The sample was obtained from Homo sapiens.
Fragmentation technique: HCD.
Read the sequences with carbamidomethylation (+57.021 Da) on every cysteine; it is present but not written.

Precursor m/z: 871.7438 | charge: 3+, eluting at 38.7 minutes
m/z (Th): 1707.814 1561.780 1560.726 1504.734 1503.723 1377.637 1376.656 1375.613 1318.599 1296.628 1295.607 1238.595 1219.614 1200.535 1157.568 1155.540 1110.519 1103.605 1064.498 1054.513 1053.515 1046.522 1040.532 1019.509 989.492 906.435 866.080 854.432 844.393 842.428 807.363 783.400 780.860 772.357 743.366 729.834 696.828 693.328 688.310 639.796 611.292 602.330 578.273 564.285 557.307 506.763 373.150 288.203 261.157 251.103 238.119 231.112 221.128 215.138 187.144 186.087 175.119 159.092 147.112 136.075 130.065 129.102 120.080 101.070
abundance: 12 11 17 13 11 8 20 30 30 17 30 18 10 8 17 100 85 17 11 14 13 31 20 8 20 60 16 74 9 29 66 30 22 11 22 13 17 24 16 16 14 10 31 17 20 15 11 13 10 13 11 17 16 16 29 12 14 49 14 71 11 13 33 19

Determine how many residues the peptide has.
The peptide is 22 residues long.

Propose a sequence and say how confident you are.
TLDRAPEAWDYGQGFVNEEM[Oxidation]IR (90%)

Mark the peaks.
- y1, 175.119
- y2, 288.203
- y4, 564.285
- y5, 693.328
- y6, 807.363
- y7, 906.435
- y8, 1053.515
- y9, 1110.519
- y10, 1238.595
- y11, 1295.607
- y12++, 729.834
- b2, 215.138
- b5, 557.307
- b7, 783.400
- b8, 854.432
- b9, 1040.532
- b10, 1155.540
- b10++, 578.273
- b11, 1318.599
- b12, 1375.613
- b12++, 688.310
- b14, 1560.726
- b14++, 780.860
- y6-CH4SO, 743.366
- y9-CH4SO, 1046.522
- y10-NH3++, 611.292
- y11-NH3++, 639.796
- b14-NH3++, 772.357
- a2, 187.144
- p-NH3+++, 866.080
- GQ internal, 186.087
- AWD internal, 373.150
- Q immonium, 101.070
- F immonium, 120.080
- Y immonium, 136.075
- W immonium, 159.092
- y8 iso1, 1054.513

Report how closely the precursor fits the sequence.
With a calculated m/z of 871.7395, the error comes to +5.0 ppm.

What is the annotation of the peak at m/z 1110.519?
The signal at m/z 1110.519 is annotated y9: the last 9 residues (GFVNEEMIR), charge 1+.